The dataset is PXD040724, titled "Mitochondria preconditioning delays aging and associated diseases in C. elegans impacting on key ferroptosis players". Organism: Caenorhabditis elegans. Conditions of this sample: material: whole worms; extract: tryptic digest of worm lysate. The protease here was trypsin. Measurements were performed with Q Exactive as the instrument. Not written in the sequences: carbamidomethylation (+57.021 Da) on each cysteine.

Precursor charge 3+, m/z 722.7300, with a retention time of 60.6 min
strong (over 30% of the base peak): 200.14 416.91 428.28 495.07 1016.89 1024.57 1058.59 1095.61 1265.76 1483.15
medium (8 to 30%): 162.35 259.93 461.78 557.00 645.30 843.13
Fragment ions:
428.28 y4+
1024.57 y10+
1095.61 y11+ +A
200.14 b2+ +AK
Potential peptides:
* AKVNSSSQVAVAATHSLSPALK, probability 60%
* anything else, probability 40%